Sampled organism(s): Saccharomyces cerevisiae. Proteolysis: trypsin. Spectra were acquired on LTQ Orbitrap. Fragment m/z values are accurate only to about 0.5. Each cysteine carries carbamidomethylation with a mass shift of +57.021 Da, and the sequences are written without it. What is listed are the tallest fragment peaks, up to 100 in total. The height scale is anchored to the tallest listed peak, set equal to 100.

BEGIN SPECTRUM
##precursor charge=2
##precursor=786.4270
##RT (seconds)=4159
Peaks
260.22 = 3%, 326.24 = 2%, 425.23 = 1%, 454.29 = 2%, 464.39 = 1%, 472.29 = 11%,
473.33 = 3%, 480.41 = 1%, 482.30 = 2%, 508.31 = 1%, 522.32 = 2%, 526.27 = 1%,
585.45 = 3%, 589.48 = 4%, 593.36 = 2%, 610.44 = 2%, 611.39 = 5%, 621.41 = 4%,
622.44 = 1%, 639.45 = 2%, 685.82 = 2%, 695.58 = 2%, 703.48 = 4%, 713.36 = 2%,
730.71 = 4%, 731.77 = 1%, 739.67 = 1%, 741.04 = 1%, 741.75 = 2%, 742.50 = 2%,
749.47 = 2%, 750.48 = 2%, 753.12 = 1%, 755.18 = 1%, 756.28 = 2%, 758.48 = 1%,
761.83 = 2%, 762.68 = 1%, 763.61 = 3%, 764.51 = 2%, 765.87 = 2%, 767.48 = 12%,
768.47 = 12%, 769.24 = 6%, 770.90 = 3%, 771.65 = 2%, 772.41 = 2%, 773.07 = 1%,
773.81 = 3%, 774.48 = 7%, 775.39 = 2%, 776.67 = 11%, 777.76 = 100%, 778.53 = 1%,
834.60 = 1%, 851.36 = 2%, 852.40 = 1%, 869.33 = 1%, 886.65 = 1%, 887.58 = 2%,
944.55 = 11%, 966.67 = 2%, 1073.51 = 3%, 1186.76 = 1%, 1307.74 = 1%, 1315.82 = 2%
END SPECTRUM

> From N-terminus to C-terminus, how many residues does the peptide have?
A total of 14 residues.

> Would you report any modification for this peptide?
No, none to report.

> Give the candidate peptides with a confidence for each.
QKELEGIANPIMTK (prob. 99%)

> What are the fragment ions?
589.48	y5
610.44	b5-H2O
611.39	b5-NH3
703.48	y6
774.48	y7
775.39	y7+i
777.76	p-H2O^2
944.55	y9
1073.51	y10
1315.82	y12

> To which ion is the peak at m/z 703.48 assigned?
The peak at m/z 703.48 is the ion y6, which here means the last 6 residues (NPIMTK), charge 1+.

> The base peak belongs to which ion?
The ion observed at m/z 777.76 is p-H2O^2. It represents the whole peptide after loss of water.

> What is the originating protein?
Heat shock protein SSA3 (SSA3, P09435), residues 594 to 607.